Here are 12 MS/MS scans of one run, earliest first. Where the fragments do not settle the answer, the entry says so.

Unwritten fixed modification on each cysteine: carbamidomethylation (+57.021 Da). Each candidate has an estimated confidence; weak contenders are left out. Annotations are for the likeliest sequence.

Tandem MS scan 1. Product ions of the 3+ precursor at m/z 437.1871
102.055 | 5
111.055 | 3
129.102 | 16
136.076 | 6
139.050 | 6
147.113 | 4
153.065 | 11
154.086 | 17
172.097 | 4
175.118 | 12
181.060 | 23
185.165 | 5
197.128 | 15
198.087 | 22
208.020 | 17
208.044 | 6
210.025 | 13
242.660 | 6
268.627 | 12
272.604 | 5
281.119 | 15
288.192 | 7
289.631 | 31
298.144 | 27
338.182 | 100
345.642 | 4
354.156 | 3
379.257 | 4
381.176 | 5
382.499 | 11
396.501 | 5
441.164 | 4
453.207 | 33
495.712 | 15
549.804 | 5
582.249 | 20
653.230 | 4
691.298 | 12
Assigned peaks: no assignments
Rank 1: none found

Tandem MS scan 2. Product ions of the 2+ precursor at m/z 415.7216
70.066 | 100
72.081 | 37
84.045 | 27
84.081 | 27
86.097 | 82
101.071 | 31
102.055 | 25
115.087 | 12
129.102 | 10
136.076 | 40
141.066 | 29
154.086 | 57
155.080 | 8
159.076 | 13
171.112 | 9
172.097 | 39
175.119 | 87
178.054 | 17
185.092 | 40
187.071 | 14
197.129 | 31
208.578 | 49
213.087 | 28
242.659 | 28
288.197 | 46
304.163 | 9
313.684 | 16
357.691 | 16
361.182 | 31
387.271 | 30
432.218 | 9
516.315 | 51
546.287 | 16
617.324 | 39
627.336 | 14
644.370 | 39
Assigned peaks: 175.119 (y1 +R), 387.271 (y3 +VL), 516.315 (y4 +E), 644.370 (y5 +Q), 187.071 (b2 +AD), 313.684 (y5-H2O++), 159.076 (a2), 72.081 (imm(V)), 84.045 (imm(E-H2O)), 86.097 (imm(L/I)), 101.071 (imm(Q)), 102.055 (imm(E))
Rank 1: ADQEVLR
ID confidence: likely

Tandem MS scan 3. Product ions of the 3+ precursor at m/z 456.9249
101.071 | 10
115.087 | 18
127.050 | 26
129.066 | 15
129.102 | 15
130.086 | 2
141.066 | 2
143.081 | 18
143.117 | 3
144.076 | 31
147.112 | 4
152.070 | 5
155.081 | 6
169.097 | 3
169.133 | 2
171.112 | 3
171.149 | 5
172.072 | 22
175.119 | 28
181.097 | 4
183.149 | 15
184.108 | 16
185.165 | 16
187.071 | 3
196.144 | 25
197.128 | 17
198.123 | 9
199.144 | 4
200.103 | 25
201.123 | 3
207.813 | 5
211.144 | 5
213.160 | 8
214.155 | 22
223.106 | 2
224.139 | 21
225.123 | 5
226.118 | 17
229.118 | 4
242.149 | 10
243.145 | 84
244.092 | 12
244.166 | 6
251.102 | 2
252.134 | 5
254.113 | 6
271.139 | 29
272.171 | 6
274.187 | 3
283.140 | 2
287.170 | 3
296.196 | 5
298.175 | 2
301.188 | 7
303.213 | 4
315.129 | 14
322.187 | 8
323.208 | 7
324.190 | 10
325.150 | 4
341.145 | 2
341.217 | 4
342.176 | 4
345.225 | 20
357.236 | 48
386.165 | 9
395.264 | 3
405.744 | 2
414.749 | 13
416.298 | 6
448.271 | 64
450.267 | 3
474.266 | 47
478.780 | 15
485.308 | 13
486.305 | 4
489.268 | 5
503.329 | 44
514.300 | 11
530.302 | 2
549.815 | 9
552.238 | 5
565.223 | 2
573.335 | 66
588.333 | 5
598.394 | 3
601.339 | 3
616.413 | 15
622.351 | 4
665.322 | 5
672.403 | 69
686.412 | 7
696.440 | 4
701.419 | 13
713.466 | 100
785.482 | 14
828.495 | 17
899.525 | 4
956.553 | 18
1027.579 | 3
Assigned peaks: no assignments
Rank 1: none found

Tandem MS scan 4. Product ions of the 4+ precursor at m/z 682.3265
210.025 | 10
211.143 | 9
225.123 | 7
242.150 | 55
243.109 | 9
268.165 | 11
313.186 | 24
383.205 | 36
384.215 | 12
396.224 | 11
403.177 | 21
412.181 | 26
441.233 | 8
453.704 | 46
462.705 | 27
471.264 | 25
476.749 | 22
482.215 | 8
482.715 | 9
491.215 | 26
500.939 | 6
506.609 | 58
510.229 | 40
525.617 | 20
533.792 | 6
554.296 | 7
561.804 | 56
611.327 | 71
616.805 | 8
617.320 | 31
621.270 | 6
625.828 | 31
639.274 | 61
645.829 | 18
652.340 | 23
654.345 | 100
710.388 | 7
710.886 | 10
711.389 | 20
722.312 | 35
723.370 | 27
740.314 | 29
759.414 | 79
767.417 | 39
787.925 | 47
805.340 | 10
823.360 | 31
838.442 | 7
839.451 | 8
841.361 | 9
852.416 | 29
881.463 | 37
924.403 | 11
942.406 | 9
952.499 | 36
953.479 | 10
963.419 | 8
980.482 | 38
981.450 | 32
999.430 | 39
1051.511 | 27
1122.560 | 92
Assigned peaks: no assignments
Rank 1: no confident match
Seems to contain ions of: LQAAQEAATSFAR, 2+, precursor 682.35. Ions: 242.150 (b2), 313.186 (b3), 652.340 (y6), 852.416 (y8), 980.482 (y9), 1051.511 (y10), 1122.560 (y11)

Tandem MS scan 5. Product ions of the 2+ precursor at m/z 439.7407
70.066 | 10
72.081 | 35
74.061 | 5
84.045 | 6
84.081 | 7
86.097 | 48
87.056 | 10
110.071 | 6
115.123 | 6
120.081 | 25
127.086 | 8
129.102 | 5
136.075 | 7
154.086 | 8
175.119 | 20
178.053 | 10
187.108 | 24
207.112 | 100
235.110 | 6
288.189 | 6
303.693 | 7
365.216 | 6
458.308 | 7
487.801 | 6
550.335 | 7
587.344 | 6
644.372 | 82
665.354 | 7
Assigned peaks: 175.119 (y1 +R), 458.308 (y4 +LVA), 644.372 (y6 +GE), 235.110 (b2 +SF), 207.112 (a2), 72.081 (imm(V)), 84.045 (imm(E-H2O)), 86.097 (imm(L/I)), 120.081 (imm(F))
Rank 1: SFGELVAR
ID confidence: likely

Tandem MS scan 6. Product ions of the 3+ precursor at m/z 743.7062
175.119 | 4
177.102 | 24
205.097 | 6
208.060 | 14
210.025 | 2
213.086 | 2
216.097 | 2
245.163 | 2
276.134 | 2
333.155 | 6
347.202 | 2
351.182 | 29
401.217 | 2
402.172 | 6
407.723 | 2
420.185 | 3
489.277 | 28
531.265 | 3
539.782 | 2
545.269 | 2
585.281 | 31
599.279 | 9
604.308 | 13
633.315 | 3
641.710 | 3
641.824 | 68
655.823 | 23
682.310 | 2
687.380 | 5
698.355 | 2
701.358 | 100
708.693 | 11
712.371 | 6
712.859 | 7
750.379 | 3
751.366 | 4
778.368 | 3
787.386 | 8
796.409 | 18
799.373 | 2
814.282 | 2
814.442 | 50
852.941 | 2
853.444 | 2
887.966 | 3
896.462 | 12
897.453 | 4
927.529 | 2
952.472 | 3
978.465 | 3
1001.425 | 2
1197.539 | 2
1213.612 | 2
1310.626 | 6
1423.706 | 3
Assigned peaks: no assignments
Rank 1: no peptide assigned

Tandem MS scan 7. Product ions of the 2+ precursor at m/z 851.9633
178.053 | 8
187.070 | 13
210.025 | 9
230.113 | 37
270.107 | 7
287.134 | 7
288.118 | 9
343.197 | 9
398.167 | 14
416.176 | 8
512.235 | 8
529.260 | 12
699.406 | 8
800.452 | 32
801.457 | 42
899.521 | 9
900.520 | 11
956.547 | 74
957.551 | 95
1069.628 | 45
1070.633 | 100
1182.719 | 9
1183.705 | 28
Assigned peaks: no assignments
Rank 1: unidentified

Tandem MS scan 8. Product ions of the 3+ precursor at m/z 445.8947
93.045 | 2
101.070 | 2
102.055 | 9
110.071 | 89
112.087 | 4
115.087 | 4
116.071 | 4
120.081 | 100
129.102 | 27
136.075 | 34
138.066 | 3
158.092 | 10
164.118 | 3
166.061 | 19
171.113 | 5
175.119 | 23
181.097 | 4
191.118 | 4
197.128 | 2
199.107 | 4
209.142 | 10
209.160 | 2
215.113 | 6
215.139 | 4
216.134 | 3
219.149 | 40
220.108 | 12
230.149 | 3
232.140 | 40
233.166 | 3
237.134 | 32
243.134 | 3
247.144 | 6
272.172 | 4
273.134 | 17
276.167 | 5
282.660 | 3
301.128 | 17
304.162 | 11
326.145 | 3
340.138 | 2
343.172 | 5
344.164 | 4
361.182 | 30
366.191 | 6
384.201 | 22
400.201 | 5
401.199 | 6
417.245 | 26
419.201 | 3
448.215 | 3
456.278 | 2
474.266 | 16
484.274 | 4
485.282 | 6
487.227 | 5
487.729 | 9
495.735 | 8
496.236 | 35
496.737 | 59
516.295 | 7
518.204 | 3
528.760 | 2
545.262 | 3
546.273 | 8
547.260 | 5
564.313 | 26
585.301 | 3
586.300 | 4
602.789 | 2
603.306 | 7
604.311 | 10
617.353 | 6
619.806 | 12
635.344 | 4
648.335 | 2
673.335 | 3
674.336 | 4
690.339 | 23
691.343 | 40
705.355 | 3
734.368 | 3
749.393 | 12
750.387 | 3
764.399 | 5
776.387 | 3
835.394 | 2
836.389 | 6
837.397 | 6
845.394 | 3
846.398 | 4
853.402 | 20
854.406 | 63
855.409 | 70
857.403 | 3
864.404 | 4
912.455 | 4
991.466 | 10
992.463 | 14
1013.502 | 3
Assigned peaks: no assignments
Rank 1: not identified

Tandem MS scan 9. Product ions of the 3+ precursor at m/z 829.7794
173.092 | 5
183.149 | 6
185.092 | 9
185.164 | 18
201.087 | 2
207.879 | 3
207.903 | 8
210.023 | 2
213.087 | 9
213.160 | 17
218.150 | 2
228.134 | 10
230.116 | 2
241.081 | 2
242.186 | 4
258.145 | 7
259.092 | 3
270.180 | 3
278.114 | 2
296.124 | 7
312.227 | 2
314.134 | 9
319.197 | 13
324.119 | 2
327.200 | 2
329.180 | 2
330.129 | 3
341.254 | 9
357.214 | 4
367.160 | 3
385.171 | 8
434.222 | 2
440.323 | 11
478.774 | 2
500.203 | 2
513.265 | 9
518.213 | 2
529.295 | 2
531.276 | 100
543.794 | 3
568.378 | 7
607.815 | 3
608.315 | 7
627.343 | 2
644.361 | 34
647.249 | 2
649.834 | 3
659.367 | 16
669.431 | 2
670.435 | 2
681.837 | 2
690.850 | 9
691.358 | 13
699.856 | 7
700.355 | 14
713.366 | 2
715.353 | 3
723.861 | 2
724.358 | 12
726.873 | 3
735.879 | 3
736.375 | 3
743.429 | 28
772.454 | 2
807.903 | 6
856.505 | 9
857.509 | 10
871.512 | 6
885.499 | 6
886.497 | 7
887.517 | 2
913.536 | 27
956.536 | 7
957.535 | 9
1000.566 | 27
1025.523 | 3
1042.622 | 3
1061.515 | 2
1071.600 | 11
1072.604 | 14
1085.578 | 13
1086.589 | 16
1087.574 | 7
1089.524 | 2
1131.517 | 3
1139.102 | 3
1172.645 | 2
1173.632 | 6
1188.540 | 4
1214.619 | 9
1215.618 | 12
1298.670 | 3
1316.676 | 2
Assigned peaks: no assignments
Rank 1: no reliable match

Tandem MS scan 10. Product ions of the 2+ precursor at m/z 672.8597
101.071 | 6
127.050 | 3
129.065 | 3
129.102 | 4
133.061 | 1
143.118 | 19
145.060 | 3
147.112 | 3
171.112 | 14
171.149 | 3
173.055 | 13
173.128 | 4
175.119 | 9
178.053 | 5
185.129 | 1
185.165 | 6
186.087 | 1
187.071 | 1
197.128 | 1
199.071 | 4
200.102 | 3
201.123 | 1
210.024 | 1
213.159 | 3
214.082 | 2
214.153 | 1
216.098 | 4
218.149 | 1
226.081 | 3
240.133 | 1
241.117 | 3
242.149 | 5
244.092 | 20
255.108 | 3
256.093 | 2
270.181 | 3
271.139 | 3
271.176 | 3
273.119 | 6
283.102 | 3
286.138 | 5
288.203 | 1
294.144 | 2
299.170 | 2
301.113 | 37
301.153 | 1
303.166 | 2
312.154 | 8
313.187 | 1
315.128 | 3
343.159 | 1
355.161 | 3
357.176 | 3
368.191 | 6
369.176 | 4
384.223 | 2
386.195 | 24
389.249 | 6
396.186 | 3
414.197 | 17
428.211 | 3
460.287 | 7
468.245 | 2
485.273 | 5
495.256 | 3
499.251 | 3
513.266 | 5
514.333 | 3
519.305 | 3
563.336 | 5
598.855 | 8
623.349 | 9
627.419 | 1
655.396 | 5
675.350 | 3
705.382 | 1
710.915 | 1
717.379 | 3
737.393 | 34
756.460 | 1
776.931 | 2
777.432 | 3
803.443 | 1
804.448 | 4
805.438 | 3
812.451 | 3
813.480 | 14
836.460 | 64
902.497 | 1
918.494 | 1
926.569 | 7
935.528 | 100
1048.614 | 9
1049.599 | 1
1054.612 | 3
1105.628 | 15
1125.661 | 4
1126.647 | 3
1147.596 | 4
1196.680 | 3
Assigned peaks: no assignments
Rank 1: unknown

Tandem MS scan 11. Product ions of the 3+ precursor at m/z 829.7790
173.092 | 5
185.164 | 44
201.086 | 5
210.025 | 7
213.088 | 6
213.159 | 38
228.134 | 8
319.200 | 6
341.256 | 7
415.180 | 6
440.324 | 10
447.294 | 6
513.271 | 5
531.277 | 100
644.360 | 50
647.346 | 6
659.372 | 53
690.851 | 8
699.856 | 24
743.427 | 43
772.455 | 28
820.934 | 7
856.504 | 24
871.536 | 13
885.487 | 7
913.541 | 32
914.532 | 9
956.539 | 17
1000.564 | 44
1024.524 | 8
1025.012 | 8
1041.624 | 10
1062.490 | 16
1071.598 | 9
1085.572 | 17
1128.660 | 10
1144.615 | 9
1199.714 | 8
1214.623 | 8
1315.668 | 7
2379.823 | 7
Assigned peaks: no assignments
Rank 1: no peptide assigned

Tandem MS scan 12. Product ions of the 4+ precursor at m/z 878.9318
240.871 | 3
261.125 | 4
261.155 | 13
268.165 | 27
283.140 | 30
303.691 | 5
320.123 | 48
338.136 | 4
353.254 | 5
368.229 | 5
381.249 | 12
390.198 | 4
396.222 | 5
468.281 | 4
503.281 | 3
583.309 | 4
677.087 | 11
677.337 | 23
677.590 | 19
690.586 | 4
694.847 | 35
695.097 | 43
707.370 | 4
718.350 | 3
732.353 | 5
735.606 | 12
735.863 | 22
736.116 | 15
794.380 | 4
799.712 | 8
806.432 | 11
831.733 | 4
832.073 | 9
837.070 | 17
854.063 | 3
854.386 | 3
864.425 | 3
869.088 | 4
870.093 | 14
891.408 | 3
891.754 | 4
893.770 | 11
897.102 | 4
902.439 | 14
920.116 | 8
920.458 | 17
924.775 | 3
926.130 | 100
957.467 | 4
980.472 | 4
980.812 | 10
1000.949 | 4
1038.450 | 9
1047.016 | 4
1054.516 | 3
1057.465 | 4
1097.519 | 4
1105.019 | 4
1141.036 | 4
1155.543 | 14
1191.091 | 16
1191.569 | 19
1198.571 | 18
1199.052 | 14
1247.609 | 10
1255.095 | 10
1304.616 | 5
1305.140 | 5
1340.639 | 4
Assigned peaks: no assignments
Rank 1: no reliable match

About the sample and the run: The sample under study is from Amycolatopsis mediterranei S699. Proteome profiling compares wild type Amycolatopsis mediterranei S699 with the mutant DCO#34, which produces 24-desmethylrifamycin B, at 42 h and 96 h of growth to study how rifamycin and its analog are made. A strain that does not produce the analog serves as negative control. The protease here was trypsin. Measured on Q Exactive.